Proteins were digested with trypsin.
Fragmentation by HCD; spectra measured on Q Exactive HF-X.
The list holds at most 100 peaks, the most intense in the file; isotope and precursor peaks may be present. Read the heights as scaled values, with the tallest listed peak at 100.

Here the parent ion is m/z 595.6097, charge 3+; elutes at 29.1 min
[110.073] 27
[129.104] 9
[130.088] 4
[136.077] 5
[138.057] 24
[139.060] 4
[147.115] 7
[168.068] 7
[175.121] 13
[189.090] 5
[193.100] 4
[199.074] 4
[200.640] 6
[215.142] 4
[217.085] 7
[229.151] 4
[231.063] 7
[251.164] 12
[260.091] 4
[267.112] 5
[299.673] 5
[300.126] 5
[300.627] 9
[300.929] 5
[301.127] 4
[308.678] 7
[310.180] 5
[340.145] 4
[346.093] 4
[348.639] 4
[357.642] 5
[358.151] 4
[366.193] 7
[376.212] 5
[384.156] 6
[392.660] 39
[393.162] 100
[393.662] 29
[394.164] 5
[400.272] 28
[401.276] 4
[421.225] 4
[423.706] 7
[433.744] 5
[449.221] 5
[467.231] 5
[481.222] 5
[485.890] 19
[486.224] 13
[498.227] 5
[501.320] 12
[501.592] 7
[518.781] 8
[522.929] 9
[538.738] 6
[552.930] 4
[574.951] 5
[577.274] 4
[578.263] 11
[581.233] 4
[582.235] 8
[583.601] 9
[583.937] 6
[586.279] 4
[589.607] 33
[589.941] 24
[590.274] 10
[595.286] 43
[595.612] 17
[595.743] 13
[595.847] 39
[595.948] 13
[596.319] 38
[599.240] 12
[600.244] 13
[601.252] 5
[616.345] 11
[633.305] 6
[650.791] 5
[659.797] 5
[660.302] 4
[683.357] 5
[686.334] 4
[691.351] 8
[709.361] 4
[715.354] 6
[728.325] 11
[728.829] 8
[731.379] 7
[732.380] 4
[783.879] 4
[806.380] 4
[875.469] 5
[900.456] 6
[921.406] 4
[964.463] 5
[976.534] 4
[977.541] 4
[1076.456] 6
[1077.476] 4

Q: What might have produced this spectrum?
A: ESIHEIDDDDDTPKR - near certain, 99%

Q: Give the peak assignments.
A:
y1: 175.121
y3: 400.272
y3++: 200.640
y4: 501.320
y4++: 251.164
y5: 616.345
y5++: 308.678
y6: 731.379
y6++: 366.193
y7++: 423.706
y8++: 481.222
y9: 1076.456
y9++: 538.738
y11++: 659.797
y12++: 728.325
y12+++: 485.890
b2: 217.085
b4: 467.231
b6: 709.361
y5-H2O++: 299.673
y11-H2O++: 650.791
b2-H2O: 199.074
b4-H2O: 449.221
b5-H2O: 578.263
b6-H2O: 691.351
b7-H2O: 806.380
b8-H2O: 921.406
a2: 189.090
p-H2O+++: 589.607
p+++: 595.612
internal DDD: 346.093
H immonium: 110.073
y3 isotope: 401.276
y12+++ isotope: 486.224
p-H2O+++ isotope: 589.941
p-H2O+++ 2nd isotope: 590.274
p+++ isotope: 595.948
y11++ isotope: 660.302
y12++ isotope: 728.829
y6 isotope: 732.380